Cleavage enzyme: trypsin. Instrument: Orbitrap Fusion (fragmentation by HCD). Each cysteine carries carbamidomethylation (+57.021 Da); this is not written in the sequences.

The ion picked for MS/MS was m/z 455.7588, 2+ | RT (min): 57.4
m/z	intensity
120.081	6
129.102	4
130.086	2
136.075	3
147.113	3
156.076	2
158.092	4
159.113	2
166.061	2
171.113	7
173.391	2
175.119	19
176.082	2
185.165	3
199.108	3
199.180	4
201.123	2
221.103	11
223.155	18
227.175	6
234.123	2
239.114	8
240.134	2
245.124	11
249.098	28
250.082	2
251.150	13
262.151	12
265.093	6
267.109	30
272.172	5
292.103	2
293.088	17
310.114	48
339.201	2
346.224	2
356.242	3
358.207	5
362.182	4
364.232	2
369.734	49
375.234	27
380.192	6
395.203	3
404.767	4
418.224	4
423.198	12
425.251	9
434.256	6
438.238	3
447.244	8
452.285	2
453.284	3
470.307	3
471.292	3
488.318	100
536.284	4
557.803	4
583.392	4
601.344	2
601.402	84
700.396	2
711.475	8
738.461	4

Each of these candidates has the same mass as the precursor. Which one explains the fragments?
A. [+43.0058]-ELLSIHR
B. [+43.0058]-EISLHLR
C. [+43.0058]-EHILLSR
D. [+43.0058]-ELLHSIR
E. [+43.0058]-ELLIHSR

Option C: [+43.0058]-EHILLSR. In terms of matched b and y ions, the counts are 3 for A, 3 for B, 10 for C, 5 for D and 4 for E.

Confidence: 0.90
Annotation: 175.119 (y1 +R), 262.151 (y2 +S), 375.234 (y3 +L), 488.318 (y4 +L), 601.402 (y5 +I), 738.461 (y6 +H), 369.734 (y6²⁺), 310.114 (b2 +[+43.0058]-EH), 423.198 (b3 +I), 536.284 (b4 +L), 158.092 (y1-NH3), 245.124 (y2-NH3), 358.207 (y3-NH3), 470.307 (y4-H2O), 471.292 (y4-NH3), 583.392 (y5-H2O), 292.103 (b2-H2O), 395.203 (a3), 447.244 (prec-NH3²⁺), 199.180 (IL-CO internal), 201.123 (LS internal), 223.155 (HI-CO internal), 227.175 (IL internal), 251.150 (HI internal), 364.232 (HIL internal)